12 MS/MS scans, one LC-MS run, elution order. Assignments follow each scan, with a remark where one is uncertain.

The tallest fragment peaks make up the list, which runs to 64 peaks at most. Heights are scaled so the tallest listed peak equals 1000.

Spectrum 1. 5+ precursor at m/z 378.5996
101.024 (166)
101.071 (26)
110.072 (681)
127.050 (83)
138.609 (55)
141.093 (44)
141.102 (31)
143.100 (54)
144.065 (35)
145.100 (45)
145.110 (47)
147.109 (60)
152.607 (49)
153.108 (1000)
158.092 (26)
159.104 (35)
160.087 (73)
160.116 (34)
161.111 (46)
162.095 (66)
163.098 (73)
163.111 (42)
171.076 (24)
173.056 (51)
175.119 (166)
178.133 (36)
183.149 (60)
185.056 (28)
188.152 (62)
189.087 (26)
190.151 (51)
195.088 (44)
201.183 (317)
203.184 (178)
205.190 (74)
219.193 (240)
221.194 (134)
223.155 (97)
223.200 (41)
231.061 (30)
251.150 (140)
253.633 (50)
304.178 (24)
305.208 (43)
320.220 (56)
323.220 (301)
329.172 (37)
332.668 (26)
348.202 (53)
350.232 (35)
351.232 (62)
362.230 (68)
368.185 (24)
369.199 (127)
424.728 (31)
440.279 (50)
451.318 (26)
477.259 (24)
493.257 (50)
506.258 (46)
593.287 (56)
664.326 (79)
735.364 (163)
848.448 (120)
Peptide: (+304.21)-GDDTPLHLAASHGHR picked at isotope +1 [confident]
Ion assignments: 110.07 immonium H | 158.09 y1-NH3 | 175.12 y1 | 253.63 y4^2 | 329.17 y9^3 | 332.67 y6^2 | 348.20 int PLH | 362.23 b1 | 368.19 y7^2 | 369.20 y3 | 424.73 y8^2 | 477.26 b2 | 493.26 y9^2 | 506.26 y4 | 593.29 y5 | 664.33 y6 | 735.36 y7 | 848.45 y8

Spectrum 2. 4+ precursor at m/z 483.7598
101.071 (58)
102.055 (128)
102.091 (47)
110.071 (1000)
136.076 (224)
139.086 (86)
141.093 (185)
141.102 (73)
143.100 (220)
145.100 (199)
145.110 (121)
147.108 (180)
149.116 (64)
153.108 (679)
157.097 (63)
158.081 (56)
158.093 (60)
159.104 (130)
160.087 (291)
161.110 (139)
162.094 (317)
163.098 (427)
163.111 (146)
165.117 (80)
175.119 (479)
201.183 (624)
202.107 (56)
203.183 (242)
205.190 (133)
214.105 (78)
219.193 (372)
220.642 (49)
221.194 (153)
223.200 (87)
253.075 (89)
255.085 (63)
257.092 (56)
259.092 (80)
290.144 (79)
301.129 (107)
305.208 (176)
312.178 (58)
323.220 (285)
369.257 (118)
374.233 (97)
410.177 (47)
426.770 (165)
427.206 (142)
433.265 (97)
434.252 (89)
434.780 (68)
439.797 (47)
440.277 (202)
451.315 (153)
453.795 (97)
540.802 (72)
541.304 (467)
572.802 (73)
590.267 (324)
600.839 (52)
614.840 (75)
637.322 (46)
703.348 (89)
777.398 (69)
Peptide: (+304.21)-K(+304.21)DNDFIYHDR picked at isotope +1 [confident]
Ion assignments: 110.07 immonium H | 136.08 immonium Y | 158.09 y1-NH3 | 175.12 y1 | 214.11 y3^2 | 290.14 y2 | 305.21 whole tag | 369.26 b1^2 | 410.18 y3-NH3 | 426.77 b2^2 | 427.21 y3 | 541.30 b4^2 | 590.27 y4 | 614.84 b5^2 | 703.35 y5

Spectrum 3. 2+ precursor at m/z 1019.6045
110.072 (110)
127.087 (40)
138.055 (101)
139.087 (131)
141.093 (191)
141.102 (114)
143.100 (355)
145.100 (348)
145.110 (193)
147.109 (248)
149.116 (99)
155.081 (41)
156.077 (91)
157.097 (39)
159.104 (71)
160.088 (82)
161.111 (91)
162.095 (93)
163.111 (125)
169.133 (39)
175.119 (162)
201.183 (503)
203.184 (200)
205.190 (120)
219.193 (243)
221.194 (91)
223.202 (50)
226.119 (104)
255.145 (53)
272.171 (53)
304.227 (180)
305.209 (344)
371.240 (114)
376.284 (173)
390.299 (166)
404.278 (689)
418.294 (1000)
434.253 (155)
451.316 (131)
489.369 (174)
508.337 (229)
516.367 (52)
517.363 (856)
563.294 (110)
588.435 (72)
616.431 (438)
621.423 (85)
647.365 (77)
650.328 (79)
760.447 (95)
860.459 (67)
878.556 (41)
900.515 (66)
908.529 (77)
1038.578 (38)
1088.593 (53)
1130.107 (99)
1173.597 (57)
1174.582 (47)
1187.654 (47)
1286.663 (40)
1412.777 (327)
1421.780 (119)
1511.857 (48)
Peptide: (+304.21)-LVVPASQC(+57.02)GSLIGK(+304.21) picked at isotope +1 [confident]
Ion assignments: 305.21 whole tag | 390.30 a1 | 418.29 b1 | 451.32 y1 | 489.37 a2 | 508.34 y2 | 517.36 b2 | 588.44 a3 | 616.43 b3 | 621.42 y3 | 878.56 y6 | 1038.58 y7 | 1286.66 b10-NH3 | 1421.78 y11 | 1511.86 b12-H2O

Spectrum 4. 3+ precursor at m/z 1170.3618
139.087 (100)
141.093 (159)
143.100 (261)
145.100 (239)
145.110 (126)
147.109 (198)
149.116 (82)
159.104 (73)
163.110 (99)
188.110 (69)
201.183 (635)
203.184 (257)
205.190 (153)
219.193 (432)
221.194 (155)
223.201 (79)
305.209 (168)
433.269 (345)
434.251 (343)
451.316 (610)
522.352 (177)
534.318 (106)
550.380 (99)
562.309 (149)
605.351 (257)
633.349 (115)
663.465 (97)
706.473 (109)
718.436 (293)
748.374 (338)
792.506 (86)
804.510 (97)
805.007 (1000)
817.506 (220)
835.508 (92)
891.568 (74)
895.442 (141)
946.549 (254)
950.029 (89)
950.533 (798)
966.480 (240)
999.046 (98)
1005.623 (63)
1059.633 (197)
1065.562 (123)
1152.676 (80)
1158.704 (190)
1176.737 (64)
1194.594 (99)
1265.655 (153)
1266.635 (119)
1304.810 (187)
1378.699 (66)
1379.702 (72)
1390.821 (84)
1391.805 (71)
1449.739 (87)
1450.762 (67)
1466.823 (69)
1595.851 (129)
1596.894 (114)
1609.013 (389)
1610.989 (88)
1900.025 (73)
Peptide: (+304.21)-DVVQK(+304.21)AQTK(+304.21)EQADFAVEALAK(+304.21) picked at isotope +3 [likely]
Ion assignments: 305.21 whole tag | 451.32 y1 | 522.35 y2 | 706.47 y4 | 817.51 y5-H2O | 835.51 y5 | 1005.62 y7 | 1152.68 y8 | 1466.82 y11 | 1595.85 y12

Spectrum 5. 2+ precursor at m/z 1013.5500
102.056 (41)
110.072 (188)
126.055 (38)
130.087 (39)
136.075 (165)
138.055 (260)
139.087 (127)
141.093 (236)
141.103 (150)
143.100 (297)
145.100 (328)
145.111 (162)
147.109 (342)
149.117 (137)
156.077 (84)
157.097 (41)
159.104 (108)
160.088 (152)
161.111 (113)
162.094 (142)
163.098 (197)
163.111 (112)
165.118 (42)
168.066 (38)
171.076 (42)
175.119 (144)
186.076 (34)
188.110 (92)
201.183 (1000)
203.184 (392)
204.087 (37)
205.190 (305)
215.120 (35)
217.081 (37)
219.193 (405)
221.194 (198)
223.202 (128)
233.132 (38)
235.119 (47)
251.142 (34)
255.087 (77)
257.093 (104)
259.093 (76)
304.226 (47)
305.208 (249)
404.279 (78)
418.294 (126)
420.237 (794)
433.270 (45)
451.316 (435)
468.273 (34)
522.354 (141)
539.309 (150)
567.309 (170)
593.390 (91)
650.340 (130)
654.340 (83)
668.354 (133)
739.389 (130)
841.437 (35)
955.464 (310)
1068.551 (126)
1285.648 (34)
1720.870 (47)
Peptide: (+304.21)-DFTATDLSEFAAK(+304.21) picked at isotope +2 [confident]
Ion assignments: 102.06 immonium E | 420.24 b1 | 451.32 y1 | 522.35 y2 | 539.31 a2 | 567.31 b2 | 593.39 y3 | 650.34 b3-H2O | 668.35 b3 | 739.39 b4 | 955.46 b6 | 1068.55 b7

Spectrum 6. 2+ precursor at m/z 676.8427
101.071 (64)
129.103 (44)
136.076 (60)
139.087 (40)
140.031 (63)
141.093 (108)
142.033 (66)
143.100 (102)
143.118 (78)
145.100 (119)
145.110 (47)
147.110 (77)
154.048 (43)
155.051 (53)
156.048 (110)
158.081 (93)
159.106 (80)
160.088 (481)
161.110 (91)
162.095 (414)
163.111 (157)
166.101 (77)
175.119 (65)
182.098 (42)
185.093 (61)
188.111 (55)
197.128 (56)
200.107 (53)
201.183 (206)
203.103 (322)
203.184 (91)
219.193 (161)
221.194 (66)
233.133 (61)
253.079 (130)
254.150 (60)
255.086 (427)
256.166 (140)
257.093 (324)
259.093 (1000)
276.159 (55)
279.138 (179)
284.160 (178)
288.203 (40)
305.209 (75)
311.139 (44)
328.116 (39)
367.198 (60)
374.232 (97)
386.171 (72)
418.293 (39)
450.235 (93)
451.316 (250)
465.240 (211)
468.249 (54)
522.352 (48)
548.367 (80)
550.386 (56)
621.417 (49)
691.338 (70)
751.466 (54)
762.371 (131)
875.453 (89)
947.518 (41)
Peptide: (+304.21)-C(+57.02)PEAIFQPS [unlikely]; or (+304.21)-C(+57.02)PEALFQPS [unlikely]
Ion assignments under the best match: 101.07 immonium Q | 185.09 y2-H2O | 203.10 y2 | 305.21 whole tag | 465.24 b1 | 691.34 b3 | 762.37 b4 | 875.45 b5

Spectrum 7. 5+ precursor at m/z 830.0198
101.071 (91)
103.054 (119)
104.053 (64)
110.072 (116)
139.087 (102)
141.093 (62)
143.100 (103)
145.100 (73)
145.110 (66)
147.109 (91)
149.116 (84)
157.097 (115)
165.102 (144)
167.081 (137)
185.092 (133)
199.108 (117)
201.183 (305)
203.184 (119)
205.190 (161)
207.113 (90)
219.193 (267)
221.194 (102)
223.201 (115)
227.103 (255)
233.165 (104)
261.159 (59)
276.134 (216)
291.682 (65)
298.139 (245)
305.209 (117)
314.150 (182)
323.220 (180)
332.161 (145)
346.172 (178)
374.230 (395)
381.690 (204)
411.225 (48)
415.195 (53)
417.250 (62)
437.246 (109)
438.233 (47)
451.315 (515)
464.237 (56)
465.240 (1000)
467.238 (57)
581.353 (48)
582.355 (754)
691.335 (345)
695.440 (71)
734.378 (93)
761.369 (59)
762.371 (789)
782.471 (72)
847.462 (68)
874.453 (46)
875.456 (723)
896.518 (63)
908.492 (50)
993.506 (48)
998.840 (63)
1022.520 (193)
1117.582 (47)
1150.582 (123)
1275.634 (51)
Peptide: (+304.21)-FRC(+57.02)PEALFQPSFLGMESC(+57.02)GIHETTFNSIMK(+304.21) picked at isotope +3 [possible]
Ion assignments: 101.07 immonium Q | 104.05 immonium M | 110.07 immonium H | 291.68 y2^2 | 305.21 whole tag | 451.32 y1 | 582.36 y2 | 695.44 y3 | 782.47 y4 | 896.52 y5

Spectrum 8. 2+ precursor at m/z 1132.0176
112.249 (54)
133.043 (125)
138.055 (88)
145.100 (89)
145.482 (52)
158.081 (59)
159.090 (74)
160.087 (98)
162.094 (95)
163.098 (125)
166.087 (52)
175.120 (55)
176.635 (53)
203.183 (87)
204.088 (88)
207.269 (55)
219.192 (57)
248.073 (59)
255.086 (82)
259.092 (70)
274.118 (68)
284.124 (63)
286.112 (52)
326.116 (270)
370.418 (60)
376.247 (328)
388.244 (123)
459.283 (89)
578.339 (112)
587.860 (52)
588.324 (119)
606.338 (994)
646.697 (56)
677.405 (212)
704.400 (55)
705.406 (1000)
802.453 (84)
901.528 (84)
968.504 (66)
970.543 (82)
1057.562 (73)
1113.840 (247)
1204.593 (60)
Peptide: (+304.21)-ATEVPVSWESFNNGDC(+57.02)F [probable]
Ion assignments: 133.04 immonium C(cam) | 159.09 immonium W | 166.09 y1 | 274.12 int SW | 286.11 int NNG | 326.12 y2 | 376.25 b1 | 459.28 b2-H2O | 578.34 a3 | 588.32 b3-H2O | 606.34 b3 | 705.41 b4 | 802.45 b5 | 901.53 b6 | 970.54 b7-H2O

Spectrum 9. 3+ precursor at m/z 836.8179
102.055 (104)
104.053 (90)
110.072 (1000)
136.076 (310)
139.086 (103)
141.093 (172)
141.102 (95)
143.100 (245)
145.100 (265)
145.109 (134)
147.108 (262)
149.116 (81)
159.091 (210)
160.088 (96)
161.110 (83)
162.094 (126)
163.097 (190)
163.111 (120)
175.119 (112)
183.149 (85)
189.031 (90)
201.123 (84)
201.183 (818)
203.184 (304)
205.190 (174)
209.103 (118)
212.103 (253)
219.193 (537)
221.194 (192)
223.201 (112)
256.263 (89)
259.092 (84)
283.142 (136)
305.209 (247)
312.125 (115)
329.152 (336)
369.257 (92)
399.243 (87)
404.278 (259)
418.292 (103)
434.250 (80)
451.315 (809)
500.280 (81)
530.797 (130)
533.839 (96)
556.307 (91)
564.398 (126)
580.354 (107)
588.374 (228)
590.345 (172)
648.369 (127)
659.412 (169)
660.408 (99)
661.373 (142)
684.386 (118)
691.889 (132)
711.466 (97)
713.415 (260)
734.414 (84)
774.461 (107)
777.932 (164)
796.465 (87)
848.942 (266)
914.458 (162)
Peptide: (+304.21)-K(+304.21)IESLMDEIEFLK(+304.21) picked at isotope +1 [probable]
Ion assignments: 102.06 immonium E | 104.05 immonium M | 305.21 whole tag | 369.26 b1^2 | 451.32 y1 | 533.84 b4^2 | 564.40 y2 | 711.47 y3 | 713.42 b7^2 | 777.93 b8^2

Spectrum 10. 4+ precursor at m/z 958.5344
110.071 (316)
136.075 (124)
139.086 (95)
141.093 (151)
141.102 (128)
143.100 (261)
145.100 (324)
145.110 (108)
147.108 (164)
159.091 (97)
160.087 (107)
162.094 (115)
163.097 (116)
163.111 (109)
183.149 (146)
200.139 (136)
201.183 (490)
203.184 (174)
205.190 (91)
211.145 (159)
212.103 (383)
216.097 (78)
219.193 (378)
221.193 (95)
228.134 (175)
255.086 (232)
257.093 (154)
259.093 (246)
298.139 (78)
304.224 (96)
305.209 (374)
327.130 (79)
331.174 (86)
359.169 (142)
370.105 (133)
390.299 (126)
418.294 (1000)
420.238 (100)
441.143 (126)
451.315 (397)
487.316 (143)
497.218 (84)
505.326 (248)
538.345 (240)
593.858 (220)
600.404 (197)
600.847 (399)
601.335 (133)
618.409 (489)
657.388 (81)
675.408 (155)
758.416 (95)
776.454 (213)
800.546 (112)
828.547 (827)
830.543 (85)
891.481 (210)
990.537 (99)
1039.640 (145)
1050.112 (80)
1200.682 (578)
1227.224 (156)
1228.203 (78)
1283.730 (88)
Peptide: (+304.21)-ISLPLPNFSSLNLRETNLDSLPLVDTHSK(+304.21) picked at isotope +2 [possible]; or (+304.21)-ISLPLPNFSSLNLRETN(+0.98)LDSLPLVDTHSK(+304.21) picked at isotope +1 [unlikely]; or (+304.21)-ISLPLPNFSSLN(+0.98)LRETNLDSLPLVDTHSK(+304.21) picked at isotope +1 [unlikely]
Ion assignments under the best match: 110.07 immonium H | 183.15 int LP-CO | 200.14 int LN-CO | 211.15 int LP | 212.10 int PN | 216.10 int TN | 228.13 int LN | 305.21 whole tag | 359.17 int PNF | 390.30 a1 | 418.29 b1 | 451.32 y1 | 487.32 b2-H2O | 505.33 b2 | 538.35 y2 | 600.40 b3-H2O | 600.85 y8^2 | 618.41 b3 | 657.39 y9^2 | 675.41 y3 | 758.42 y11^2 | 776.45 y4 | 800.55 a5 | 828.55 b5 | 891.48 y5 | 990.54 y6 | 1039.64 b7 | 1200.68 y8

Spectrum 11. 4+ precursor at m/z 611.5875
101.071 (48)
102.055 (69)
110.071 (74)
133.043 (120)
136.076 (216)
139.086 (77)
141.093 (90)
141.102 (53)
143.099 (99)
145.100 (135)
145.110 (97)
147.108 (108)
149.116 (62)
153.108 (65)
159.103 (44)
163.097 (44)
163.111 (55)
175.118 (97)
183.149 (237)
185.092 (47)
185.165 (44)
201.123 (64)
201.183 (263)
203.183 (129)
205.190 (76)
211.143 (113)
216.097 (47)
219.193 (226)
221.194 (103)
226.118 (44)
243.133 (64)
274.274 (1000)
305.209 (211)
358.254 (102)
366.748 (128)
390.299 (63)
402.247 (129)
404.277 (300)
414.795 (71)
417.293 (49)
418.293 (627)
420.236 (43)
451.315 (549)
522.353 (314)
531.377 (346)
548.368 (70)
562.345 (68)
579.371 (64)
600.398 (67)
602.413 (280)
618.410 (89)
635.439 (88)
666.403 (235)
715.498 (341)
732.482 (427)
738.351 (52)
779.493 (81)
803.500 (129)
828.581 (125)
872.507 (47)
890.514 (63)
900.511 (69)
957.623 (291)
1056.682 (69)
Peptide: (+304.21)-IISNASC(+57.02)TTNC(+57.02)LAPLAK(+304.21) picked at isotope +1 [probable]
Ion assignments: 133.04 immonium C(cam) | 305.21 whole tag | 366.75 y4^2 | 390.30 a1 | 418.29 b1 | 451.32 y1 | 522.35 y2 | 531.38 b2 | 600.40 b3-H2O | 618.41 b3 | 635.44 y3 | 732.48 y4 | 872.51 b6-H2O | 890.51 b6

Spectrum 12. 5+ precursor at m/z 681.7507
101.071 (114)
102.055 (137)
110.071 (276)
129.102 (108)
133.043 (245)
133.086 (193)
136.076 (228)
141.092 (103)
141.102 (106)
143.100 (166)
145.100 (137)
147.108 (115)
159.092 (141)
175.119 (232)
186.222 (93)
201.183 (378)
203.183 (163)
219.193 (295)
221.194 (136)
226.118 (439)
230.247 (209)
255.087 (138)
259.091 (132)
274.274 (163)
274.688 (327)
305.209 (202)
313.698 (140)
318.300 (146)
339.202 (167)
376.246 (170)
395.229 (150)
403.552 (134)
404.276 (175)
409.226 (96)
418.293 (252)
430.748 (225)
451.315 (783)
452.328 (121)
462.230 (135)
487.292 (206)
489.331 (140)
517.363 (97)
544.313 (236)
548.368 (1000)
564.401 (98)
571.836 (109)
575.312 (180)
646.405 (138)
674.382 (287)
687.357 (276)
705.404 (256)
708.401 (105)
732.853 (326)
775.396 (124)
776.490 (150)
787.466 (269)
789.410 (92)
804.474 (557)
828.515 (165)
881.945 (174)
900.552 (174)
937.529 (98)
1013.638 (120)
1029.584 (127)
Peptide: (+304.21)-AIHYALNC(+57.02)C(+57.02)GLAGGVEQFISDIC(+57.02)PK(+304.21) picked at isotope +3 [probable]
Ion assignments: 101.07 immonium Q | 102.06 immonium E | 110.07 immonium H | 133.04 immonium C(cam) | 136.08 immonium Y | 274.69 y2^2 | 305.21 whole tag | 313.70 b3^2 | 376.25 b1 | 395.23 b4^2 | 430.75 b5^2 | 451.32 y1 | 462.23 int YALN | 487.29 b6^2 | 489.33 b2 | 544.31 b7^2 | 548.37 y2 | 708.40 y3 | 732.85 b10^2 | 881.95 b14^2

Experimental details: The sample comes from Homo sapiens. Sample details: material: uterosacral ligament connective tissue. Proteolysis: trypsin. Instrument used: Q Exactive.